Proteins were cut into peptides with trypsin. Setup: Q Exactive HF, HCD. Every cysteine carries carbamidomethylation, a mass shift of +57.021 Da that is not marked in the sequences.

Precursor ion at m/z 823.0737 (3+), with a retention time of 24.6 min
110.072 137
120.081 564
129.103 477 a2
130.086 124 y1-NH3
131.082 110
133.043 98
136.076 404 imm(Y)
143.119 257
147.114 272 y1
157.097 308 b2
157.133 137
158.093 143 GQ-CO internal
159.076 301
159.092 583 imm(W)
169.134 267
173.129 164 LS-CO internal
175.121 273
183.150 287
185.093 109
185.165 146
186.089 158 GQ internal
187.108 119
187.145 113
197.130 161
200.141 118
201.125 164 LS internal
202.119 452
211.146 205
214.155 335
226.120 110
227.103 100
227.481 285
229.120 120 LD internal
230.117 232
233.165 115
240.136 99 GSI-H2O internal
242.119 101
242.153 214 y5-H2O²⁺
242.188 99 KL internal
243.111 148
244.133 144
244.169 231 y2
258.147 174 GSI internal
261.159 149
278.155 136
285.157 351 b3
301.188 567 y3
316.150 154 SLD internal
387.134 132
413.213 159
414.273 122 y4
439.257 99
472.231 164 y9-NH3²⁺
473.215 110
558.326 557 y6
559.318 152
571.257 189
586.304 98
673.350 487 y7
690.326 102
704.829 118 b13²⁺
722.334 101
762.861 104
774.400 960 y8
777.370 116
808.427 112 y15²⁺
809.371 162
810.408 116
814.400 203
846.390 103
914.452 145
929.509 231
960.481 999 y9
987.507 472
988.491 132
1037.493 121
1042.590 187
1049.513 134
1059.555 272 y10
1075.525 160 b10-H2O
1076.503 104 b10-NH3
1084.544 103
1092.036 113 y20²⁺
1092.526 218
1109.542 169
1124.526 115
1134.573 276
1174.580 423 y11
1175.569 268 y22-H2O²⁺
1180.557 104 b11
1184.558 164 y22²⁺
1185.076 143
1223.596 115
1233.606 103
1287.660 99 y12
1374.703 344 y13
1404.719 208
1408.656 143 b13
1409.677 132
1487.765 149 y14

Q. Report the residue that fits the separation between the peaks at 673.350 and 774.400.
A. Subtraction gives 101.050, which matches the residue mass of threonine (T) (101.048).

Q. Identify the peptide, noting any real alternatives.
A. VGQSSDYDKLSLDVWTDGSIGPK
How sure: very strong

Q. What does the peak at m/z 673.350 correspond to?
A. m/z 673.350 = y7; the last 7 residues (DGSIGPK), charge 1+.